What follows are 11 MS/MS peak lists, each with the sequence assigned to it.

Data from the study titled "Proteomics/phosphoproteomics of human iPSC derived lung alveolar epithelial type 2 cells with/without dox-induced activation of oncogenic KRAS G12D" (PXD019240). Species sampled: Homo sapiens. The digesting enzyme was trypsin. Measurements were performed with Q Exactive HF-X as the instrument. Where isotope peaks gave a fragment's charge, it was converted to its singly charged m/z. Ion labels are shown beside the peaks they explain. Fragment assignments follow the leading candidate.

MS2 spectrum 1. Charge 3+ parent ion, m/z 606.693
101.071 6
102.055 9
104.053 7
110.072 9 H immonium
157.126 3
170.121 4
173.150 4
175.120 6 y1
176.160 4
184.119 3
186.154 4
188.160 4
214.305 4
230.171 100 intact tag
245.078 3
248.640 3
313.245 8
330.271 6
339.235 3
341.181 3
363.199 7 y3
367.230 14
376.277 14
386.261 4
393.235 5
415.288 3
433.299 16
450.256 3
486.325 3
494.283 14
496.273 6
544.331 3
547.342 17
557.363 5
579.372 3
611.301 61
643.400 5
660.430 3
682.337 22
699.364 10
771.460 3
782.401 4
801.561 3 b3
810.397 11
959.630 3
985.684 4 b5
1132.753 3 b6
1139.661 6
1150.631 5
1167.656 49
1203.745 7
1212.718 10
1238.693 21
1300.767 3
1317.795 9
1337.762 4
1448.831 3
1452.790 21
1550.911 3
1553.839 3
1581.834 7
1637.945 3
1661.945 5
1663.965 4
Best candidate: [TMT6plex]-IK[TMT6plex]TIAFAHDSTR (0.90)
Monoisotopic mass: 1817.0565 Da; Matched intensity: 22%

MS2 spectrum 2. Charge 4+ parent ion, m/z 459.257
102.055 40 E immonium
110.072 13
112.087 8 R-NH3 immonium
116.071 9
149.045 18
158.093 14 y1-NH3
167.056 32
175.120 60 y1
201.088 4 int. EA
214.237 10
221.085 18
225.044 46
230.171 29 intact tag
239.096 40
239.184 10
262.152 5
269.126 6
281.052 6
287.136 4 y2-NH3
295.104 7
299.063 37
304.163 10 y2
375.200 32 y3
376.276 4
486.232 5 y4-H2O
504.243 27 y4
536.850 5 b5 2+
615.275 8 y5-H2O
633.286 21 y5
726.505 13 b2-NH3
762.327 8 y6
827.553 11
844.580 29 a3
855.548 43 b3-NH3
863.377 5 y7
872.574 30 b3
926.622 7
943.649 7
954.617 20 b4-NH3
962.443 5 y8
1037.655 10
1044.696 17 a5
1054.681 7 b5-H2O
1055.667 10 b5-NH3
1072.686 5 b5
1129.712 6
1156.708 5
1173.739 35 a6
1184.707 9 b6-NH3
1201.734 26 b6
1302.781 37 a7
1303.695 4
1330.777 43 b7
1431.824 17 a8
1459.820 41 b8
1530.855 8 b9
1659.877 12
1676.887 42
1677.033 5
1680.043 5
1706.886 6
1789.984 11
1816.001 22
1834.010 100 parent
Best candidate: [TMT6plex]-RK[TMT6plex]EVTEEEAER (0.99)
Monoisotopic mass: 1832.9998 Da; Matched intensity: 65%

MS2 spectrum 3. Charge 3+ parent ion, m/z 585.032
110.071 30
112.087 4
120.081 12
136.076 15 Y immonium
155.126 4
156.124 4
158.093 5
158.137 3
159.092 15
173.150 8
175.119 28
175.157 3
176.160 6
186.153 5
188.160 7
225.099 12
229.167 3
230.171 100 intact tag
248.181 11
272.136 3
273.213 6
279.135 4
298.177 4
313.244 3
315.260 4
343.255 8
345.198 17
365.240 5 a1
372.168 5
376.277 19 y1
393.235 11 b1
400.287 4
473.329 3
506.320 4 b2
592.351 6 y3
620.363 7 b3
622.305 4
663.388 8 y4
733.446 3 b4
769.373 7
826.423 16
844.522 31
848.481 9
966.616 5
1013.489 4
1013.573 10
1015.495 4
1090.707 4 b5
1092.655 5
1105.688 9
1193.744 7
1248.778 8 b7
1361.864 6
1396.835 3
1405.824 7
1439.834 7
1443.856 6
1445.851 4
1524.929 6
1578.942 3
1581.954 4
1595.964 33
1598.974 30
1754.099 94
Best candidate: [TMT6plex]-YINLK[TMT6plex]ASEK[TMT6plex] (0.90)
Monoisotopic mass: 1752.0754 Da; Matched intensity: 26%

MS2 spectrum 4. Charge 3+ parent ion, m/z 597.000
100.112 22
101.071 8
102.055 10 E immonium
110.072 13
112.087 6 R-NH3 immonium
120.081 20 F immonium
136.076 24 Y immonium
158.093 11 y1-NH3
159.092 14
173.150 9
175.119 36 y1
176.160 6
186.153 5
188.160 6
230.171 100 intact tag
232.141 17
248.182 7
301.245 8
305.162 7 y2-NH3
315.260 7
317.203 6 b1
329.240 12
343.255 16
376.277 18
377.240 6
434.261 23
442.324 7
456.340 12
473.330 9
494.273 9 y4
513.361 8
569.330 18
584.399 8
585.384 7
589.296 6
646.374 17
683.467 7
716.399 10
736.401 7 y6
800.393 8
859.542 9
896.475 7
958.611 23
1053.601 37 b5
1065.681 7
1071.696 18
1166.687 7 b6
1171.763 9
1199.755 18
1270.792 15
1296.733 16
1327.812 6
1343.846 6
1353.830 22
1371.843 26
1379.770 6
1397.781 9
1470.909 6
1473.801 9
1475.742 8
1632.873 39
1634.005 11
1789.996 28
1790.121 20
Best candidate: [TMT6plex]-SYK[TMT6plex]TDLETAFR (0.99)
Monoisotopic mass: 1787.9823 Da; Matched intensity: 31%

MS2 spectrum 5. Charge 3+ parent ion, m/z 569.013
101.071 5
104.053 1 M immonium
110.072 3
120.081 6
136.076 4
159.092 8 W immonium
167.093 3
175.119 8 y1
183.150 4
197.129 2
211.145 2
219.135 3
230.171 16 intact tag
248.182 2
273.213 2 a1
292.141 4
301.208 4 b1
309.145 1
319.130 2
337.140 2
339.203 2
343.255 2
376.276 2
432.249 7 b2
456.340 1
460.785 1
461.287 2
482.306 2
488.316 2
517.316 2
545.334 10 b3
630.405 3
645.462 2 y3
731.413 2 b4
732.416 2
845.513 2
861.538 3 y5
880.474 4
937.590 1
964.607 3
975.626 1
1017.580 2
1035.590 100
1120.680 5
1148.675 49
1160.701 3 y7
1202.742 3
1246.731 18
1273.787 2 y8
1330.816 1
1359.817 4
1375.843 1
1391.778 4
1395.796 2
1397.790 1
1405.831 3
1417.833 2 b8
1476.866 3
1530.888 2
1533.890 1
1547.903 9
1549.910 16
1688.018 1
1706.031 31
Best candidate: [TMT6plex]-AMLWLSEK[TMT6plex]LR (0.90)
Monoisotopic mass: 1704.0162 Da; Matched intensity: 18%

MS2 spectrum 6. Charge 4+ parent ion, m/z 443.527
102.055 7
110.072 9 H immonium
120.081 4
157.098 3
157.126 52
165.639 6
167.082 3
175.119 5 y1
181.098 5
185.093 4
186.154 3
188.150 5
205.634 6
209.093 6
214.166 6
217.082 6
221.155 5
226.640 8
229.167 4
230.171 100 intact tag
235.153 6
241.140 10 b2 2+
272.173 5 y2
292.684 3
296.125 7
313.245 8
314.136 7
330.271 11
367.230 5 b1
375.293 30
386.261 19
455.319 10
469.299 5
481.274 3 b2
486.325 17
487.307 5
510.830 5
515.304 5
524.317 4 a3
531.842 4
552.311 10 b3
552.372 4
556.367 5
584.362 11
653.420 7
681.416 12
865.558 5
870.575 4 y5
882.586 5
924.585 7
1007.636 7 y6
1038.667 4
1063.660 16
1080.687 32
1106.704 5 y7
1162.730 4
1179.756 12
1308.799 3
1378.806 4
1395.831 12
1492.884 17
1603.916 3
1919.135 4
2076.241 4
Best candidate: [TMT6plex]-HNALVHK[TMT6plex]QLPR (0.90)
Monoisotopic mass: 1770.0783 Da; Matched intensity: 27%

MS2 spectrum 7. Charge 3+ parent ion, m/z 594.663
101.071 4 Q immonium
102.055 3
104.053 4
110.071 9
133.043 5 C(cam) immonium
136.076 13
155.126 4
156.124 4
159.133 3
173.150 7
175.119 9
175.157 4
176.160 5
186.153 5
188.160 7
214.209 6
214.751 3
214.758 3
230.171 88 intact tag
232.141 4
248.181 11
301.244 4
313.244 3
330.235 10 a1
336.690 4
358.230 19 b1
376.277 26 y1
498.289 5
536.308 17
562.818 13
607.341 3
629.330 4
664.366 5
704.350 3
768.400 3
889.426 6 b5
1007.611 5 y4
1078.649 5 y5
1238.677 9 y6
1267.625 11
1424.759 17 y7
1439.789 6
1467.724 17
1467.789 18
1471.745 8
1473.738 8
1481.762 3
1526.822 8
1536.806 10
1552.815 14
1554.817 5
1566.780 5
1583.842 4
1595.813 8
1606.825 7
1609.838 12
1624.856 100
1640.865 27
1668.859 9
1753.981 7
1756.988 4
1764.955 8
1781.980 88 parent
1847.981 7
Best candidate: [TMT6plex]-QWC[Carbamidomethyl]ANC[Carbamidomethyl]K[TMT6plex]K[TMT6plex] (0.90)
Monoisotopic mass: 1780.9685 Da; Matched intensity: 37%

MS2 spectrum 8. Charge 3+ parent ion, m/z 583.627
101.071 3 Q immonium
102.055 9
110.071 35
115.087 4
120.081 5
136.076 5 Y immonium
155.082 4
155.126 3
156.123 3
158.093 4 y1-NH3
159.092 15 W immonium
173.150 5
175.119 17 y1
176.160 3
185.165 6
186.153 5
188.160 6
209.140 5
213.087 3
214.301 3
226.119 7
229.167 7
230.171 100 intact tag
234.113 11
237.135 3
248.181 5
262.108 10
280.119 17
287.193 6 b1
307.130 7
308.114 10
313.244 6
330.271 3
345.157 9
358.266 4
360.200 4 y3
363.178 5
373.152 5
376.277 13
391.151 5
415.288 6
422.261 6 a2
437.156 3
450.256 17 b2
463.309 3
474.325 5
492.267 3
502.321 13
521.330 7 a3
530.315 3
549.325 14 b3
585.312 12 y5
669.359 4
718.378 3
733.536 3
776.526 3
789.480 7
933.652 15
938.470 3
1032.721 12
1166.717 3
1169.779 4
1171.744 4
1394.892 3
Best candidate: [TMT6plex]-GYVWNGGSNPQANR (0.90)
Monoisotopic mass: 1747.8593 Da; Matched intensity: 39%

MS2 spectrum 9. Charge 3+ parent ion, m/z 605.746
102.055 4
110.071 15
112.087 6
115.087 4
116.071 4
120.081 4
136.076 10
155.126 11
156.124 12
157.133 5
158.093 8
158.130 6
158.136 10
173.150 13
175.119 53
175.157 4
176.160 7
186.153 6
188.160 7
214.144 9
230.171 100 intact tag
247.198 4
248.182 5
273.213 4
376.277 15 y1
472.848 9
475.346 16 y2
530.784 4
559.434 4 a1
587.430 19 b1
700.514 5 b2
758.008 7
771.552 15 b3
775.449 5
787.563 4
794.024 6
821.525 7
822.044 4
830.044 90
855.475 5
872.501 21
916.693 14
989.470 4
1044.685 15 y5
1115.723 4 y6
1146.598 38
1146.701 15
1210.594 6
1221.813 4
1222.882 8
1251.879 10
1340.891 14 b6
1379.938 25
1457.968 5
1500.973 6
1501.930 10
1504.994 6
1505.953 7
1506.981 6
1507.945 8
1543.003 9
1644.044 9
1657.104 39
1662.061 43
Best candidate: [TMT6plex]-K[TMT6plex]LAPK[TMT6plex]DVK[TMT6plex] (0.90)
Monoisotopic mass: 1814.2165 Da; Matched intensity: 24%

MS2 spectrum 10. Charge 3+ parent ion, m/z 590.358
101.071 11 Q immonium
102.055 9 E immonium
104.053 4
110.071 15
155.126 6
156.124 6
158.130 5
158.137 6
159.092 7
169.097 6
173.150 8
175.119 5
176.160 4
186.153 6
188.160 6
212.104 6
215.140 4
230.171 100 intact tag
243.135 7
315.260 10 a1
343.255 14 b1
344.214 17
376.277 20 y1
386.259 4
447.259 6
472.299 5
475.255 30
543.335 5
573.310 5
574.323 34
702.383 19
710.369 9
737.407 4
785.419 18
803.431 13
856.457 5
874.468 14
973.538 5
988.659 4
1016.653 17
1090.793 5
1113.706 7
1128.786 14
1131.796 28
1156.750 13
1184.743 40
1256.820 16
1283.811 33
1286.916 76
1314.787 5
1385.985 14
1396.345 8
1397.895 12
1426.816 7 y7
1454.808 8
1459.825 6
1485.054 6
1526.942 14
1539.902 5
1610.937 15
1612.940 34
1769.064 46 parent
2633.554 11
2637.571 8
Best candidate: [TMT6plex]-LYC[Carbamidomethyl]QELK[TMT6plex]K[TMT6plex] (0.90)
Monoisotopic mass: 1768.0526 Da; Matched intensity: 24%

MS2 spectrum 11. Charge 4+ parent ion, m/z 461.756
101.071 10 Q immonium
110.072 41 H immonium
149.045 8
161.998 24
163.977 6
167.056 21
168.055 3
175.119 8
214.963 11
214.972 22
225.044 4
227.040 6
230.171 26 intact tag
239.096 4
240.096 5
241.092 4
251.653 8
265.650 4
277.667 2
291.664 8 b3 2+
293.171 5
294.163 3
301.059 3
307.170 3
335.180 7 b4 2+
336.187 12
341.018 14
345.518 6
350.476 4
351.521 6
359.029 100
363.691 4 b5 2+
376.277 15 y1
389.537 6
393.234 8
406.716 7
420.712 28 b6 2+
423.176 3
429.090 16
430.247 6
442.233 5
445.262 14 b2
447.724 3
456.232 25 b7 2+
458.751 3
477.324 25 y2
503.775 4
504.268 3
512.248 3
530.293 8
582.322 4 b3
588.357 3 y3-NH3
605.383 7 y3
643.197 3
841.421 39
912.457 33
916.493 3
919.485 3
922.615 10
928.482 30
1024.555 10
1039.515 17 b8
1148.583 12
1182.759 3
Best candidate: [TMT6plex]-SQHSGNAQVTQTK[TMT6plex] (0.99)
Monoisotopic mass: 1842.9954 Da; Matched intensity: 31%